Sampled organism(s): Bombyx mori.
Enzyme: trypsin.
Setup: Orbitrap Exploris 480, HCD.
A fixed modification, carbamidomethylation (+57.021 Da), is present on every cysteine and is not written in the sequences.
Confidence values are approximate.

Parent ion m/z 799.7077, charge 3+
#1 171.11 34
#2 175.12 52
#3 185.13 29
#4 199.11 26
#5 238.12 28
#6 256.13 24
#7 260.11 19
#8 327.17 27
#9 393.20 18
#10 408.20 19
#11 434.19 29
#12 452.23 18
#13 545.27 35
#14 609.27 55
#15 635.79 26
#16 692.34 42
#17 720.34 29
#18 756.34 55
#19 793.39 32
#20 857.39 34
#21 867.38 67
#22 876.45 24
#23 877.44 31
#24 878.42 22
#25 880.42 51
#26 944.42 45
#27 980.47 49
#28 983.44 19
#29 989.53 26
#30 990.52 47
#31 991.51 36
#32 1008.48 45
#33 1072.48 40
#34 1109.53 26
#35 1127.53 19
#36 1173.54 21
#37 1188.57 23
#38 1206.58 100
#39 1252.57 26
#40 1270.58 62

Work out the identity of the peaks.
175.12 y1 +R
393.20 y3 +AM(ox)
609.27 y5 +SE
756.34 y6 +F
857.39 y7 +T
944.42 y8 +S
1072.48 y10 +GA
1173.54 y11 +T
1270.58 y12 +P
635.79 y12++
185.13 b2 +LA
720.34 b6
867.38 b7 +M(ox)
980.47 b8 +I
1127.53 b9 +F
545.27 y5-CH4SO
793.39 y7-CH4SO
880.42 y8-CH4SO
1008.48 y10-CH4SO
1252.57 y12-H2O
1109.53 b9-H2O
1206.58 b10-H2O
692.34 a6
171.11 int. PT-CO
199.11 int. PT
238.12 int. PTG-H2O
256.13 int. PTG
260.11 int. MQ
327.17 int. PTGA
408.20 int. FM(ox)I

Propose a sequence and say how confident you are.
LAMQEFM(ox)IFPTGASTFSEAM(ox)R
Confidence: 0.95
Could also be: LAM(ox)QEFMIFPTGASTFSEAM(ox)R, probability 0.05